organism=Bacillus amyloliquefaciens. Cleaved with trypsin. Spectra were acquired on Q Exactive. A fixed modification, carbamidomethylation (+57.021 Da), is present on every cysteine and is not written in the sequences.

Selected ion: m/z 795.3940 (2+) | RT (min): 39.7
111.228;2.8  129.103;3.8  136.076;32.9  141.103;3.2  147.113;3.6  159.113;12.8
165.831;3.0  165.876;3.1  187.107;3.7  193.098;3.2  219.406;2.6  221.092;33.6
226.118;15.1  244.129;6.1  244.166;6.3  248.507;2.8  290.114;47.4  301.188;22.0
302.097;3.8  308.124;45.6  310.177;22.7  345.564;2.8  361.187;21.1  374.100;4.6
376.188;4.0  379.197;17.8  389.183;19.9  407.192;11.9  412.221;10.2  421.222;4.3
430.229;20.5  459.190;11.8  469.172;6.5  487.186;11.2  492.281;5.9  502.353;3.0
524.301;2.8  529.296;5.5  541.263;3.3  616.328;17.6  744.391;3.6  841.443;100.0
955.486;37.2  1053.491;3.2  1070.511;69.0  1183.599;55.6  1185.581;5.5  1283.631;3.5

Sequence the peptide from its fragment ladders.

The neutral mass calculated from the precursor m/z 795.3940 and charge 2+ is 1588.773 Da.

y series, read from the C-terminus, starting from water plus a proton (19.018):
y1 147.113: +128.095 = K
y2 244.166: +97.053 = P
y3 301.188: +57.022 = G
y4 430.229: +129.041 = E
y5 529.296: +99.067 = V
y6 616.328: +87.032 = S
y7 744.391: +128.063 = Q
y8 841.443: +97.052 = P
y9 955.486: +114.043 = N
y10 1070.511: +115.025 = D
y11 1183.599: +113.088 = L/I
MH+ exceeds the last y ion by 406.18, corresponding to a stretch of undetermined residues

b ladder from the N-terminus, baseline proton = 1.007:
b2 221.092: +220.085 = a mass that would fit G + Y
b3 308.124: +87.032 = S
b4 407.192: +99.068 = V

Combined: [gap 220.085]SVLDNPQSVEGPK. These steps give only the mass of each gap. L = Leu or Ile.

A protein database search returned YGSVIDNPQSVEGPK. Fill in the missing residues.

YG accounts for the 220.085 gap (calc. 220.085).
The peptide's calculated mass is 1588.773 Da.

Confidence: 99%
Annotated peaks:
129.103	y1-18
136.076	immonium Y
147.113	y1
159.113	SV-28 internal
187.107	SV internal
193.098	a2
221.092	b2
226.118	PQ internal
244.129	GSV internal
244.166	y2
290.114	b3-18
301.188	y3
308.124	b3
379.197	a4
389.183	b4-18
407.192	b4
412.221	y4-18
421.222	y8^2
430.229	y4
529.296	y5
541.263	PQSVE internal
616.328	y6
744.391	y7
841.443	y8
955.486	y9
1053.491	y10-17
1070.511	y10
1183.599	y11